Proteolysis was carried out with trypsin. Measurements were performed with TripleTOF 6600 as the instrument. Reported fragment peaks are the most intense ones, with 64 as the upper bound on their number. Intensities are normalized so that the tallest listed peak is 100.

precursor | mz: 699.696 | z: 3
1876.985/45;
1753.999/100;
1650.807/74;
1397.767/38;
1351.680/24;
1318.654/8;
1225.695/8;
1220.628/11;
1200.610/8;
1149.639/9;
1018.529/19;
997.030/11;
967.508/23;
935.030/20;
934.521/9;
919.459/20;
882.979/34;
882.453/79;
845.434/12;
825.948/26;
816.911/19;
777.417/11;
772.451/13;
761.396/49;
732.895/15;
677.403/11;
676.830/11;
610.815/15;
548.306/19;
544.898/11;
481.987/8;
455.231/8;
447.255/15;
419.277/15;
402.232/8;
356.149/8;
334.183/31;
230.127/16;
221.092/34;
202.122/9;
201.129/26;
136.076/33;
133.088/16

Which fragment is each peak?
y5 (548.306); y8 +HAY (919.459); y9 +V (1018.529); y11 +TT (1220.628); y11++ (610.815); y12 +M (1351.680); y13++ +L (732.895); y14++ +G (761.396); y16++ +LE (882.453); y17 +I (1876.985); y18++ +G (967.508); b2 +YG (221.092); b3 +I (334.183); b4 +L (447.255); b15 (1650.807); b15-H2O++ (816.911); immonium Y (136.076)

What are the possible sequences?
YGILEGLMTTVHAYTATQK
Confidence: very high, 99%

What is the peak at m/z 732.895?
m/z 732.895 is due to y13++, that is, the last 13 residues (LMTTVHAYTATQK), charge 2+.

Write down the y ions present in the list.
y5, y8, y9, y11, y12, y13, y14, y16, y17 and y18.

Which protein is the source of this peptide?
Glyceraldehyde-3-phosphate dehydrogenase, type I (X801_03937, A0A1S8X0J2), residues 168 to 186.

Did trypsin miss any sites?
Missed cleavages: none.